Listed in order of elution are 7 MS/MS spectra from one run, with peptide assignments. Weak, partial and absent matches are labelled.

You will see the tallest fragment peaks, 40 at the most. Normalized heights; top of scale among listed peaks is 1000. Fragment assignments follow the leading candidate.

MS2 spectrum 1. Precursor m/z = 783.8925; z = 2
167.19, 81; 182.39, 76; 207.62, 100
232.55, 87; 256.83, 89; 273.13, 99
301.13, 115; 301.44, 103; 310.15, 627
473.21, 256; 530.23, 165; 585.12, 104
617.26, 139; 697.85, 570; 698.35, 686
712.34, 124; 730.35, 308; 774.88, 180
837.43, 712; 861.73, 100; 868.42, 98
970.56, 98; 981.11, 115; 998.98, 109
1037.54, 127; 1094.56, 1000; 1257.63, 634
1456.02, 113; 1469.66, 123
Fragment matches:
y10: 1094.56
y7: 837.43
y12(2+) 13C: 698.35
y11: 1257.63
b3: 310.15
y12(2+): 697.85
b7: 730.35
b4: 473.21
p-H2O(2+): 774.88
b5: 530.23
b6: 617.26
y9: 1037.54
b7-H2O: 712.34
internal-HY: 301.13
internal-HY-CO: 273.13
Best hit: TAHYGSLPQK(fo)SHGR
Assignment confidence: very low

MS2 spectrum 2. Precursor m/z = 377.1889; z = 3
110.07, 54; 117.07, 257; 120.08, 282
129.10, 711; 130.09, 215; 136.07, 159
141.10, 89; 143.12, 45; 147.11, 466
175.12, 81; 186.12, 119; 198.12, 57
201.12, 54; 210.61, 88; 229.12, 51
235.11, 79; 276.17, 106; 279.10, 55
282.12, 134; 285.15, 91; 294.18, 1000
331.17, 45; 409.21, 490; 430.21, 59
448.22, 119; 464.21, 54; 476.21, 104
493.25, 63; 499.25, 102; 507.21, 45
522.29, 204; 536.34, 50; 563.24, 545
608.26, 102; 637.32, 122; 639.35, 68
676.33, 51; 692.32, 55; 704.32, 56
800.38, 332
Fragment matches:
y2: 294.18
y1-H2O: 129.10
y3: 409.21
y1: 147.11
y6: 800.38
imm. F: 120.08
a1: 117.07
y1-NH3: 130.09
y4: 522.29
imm. Y: 136.07
y5: 637.32
internal-GK: 186.12
y2-H2O: 276.17
b4-NH3: 476.21
b5: 608.26
b6-NH3: 704.32
internal-YD: 279.10
internal-GKYD: 464.21
internal-DL-CO: 201.12
internal-DL: 229.12
internal-YDLD: 507.21
Best hit: (cam)-SGKYDLDFK
Assignment confidence: moderate

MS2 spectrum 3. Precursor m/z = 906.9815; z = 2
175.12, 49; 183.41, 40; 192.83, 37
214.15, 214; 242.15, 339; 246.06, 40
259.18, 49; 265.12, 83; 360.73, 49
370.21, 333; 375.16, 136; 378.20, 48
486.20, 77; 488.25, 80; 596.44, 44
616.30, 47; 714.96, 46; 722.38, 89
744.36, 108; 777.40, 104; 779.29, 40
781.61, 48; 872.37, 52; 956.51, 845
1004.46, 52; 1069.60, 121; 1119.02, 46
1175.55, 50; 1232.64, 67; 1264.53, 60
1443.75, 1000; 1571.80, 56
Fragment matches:
y12: 1443.75
y8: 956.51
b2: 242.15
b3: 370.21
a2: 214.15
internal-PNY: 375.16
y9: 1069.60
b6: 744.36
y13-H2O(2+): 777.40
y12(2+): 722.38
internal-PNYI: 488.25
y10: 1232.64
y13: 1571.80
y1: 175.12
Best hit: (cam)-IAQPNYIPTQQDVLR
Assignment confidence: very low

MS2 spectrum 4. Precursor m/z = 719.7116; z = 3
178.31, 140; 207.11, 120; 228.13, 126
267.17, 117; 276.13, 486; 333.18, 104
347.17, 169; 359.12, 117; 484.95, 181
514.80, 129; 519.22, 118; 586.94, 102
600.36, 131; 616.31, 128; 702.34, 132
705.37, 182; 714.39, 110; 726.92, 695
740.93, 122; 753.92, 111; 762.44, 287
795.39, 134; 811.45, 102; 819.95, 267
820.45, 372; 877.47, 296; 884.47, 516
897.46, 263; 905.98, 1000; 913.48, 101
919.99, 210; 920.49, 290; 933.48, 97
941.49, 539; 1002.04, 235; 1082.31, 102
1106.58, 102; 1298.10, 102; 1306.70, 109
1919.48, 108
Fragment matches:
y17(2+): 905.98
y13(2+): 726.92
y18(2+): 941.49
b3: 276.13
y15(2+) 13C: 820.45
y16(2+): 877.47
y14(2+): 762.44
y15(2+): 819.95
y17-NH3(2+): 897.46
b4: 347.17
y9(2+): 514.80
b6: 519.22
internal-AGDD: 359.12
y14-NH3(2+): 753.92
y15-NH3(2+): 811.45
Best hit: AGFAGDDAPR(cit)AVFPSIVGRPR
Assignment confidence: low

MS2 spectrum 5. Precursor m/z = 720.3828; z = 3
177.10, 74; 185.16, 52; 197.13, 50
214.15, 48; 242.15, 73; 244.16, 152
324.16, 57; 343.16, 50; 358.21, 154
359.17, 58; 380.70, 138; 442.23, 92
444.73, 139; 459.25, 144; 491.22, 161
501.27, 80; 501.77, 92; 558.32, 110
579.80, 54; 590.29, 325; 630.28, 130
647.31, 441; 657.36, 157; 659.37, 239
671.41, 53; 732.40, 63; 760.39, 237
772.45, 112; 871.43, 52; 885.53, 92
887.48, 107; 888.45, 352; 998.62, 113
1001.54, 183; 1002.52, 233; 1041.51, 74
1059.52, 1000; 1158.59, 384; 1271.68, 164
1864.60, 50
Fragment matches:
y10: 1059.52
b6: 647.31
y11: 1158.59
b8: 888.45
b5: 590.29
y6: 659.37
b7: 760.39
b9: 1001.54
y12: 1271.68
b4: 491.22
y3: 358.21
y2: 244.16
y4: 459.25
b6-NH3: 630.28
y7: 772.45
y5: 558.32
y8: 887.48
y4-NH3: 442.23
y10-H2O: 1041.51
a1: 177.10
internal-IQ: 242.15
a7: 732.40
b3-H2O: 359.17
y11(2+): 579.80
b8-NH3: 871.43
internal-IQ-CO: 214.15
Best hit: (cam)-FTANVGIQIVGDDLTVTNPK
Assignment confidence: low

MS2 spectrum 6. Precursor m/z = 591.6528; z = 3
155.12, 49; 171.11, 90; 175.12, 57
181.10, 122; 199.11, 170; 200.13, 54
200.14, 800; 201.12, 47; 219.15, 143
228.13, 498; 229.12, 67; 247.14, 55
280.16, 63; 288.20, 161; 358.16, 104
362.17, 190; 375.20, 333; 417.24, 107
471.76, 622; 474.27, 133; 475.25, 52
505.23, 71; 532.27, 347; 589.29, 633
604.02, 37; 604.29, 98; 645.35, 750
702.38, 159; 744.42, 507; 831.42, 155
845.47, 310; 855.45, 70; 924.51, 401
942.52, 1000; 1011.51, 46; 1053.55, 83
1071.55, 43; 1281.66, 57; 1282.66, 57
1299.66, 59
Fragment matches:
y8: 942.52
a2: 200.14
y5: 645.35
b5: 589.29
y8(2+): 471.76
y6: 744.42
b2: 228.13
y8-H2O: 924.51
y4: 532.27
b3: 375.20
y7: 845.47
internal-FVD: 362.17
internal-PT: 199.11
y2: 288.20
b6: 702.38
b7: 831.42
internal-VF-CO: 219.15
b4: 474.27
internal-PT-H2O: 181.10
y3: 417.24
internal-DLE: 358.16
internal-PT-CO: 171.11
y9-H2O: 1053.55
internal-DL: 229.12
y11: 1299.66
y11-H2O 13C: 1282.66
y11-H2O: 1281.66
y1: 175.12
internal-VF: 247.14
internal-FVDL: 475.25
internal-TV: 201.12
b9-H2O: 1011.51
y9: 1071.55
Best hit: (cam)-AVFVDLEPTVIDEIR
Assignment confidence: moderate

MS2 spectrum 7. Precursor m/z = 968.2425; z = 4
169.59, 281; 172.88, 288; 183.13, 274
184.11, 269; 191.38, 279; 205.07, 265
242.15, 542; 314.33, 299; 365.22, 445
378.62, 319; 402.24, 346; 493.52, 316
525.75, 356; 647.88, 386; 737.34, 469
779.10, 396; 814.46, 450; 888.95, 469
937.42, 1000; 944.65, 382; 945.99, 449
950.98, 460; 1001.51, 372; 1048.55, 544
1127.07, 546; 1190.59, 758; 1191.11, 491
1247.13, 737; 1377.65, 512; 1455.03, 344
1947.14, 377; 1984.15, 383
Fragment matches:
b8: 937.42
y21(2+): 1190.59
y22(2+): 1247.13
b12: 1377.65
b6: 737.34
y16(2+): 888.95
y8: 814.46
b9(2+): 525.75
Best hit: VHEEEIAELQAQIQYAQISVEM(ox)DVTK(cam)PDLSAALK
Assignment confidence: very low
Close rivals: VHEEEIAELQAQIQYAQISVE(cam)M(ox)DVTKPDLSAALK - very low; VHEEEIAELQAQIQYAQISVEM(ox)D(cam)VTKPDLSAALK - very low

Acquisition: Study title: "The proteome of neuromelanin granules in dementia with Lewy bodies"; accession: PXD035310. The material is from Homo sapiens. Protein digestion was performed with trypsin. The instrument was Orbitrap Fusion Lumos, and the fragmentation method was HCD.